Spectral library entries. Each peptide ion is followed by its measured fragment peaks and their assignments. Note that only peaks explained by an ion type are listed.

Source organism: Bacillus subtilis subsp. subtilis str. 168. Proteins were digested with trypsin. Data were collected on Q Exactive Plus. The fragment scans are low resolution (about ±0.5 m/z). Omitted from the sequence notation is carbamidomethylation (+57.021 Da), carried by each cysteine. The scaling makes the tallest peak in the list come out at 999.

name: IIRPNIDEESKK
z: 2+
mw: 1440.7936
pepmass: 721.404
• 1296.80 → 201 [b11 isotope]
• 1295.71 → 523 [b11]
• 1277.74 → 44 [b11-H2O]
• 1168.72 → 166 [b10 isotope]
• 1167.66 → 477 [b10]
• 1149.59 → 240 [b10-H2O]
• 1139.73 → 47 [a10]
• 1081.63 → 279 [b9 isotope]
• 1080.60 → 691 [b9]
• 1060.46 → 50 [y9 isotope]
• 1059.61 → 263 [y9]
• 1052.58 → 129 [a9]
• 1041.55 → 58 [y9-H2O]
• 952.56 → 130 [b8 isotope]
• 951.57 → 305 [b8]
• 823.52 → 331 [b7 isotope]
• 822.52 → 999 [b7]
• 805.58 → 33 [b7-NH3]
• 679.59 → 144 [a6]
• 621.38 → 52 [y5 isotope]
• 620.41 → 268 [y5]
• 602.51 → 98 [y5-H2O]
• 594.53 → 67 [b5]
• 491.36 → 54 [y4]
• 473.36 → 72 [y4-H2O]
• 384.38 → 19 [b3 isotope]
• 383.39 → 147 [b3]
• 362.33 → 72 [y3]
• 345.30 → 21 [y3-NH3]
• 344.33 → 21 [y3-H2O]
Conf.: 99%

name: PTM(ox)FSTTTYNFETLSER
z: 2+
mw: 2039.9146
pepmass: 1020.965
• 1695.80 → 465 [y14]
• 1549.74 → 162 [y13 isotope]
• 1548.75 → 519 [y13]
• 1537.71 → 79 [b13]
• 1530.73 → 99 [y13-H2O]
• 1462.80 → 147 [y12 isotope]
• 1461.74 → 662 [y12]
• 1361.76 → 180 [y11 isotope]
• 1360.65 → 765 [y11]
• 1342.76 → 94 [y11-H2O]
• 1289.57 → 86 [b11-H2O]
• 1260.74 → 114 [y10 isotope]
• 1259.63 → 999 [y10]
• 1159.66 → 209 [y9 isotope]
• 1158.63 → 918 [y9]
• 995.45 → 356 [y8]
• 881.52 → 536 [y7]
• 734.45 → 382 [y6]
• 663.32 → 116 [b6-H2O]
• 605.46 → 396 [y5]
• 580.26 → 154 [b5]
• 391.29 → 382 [y3]
Conf.: 99%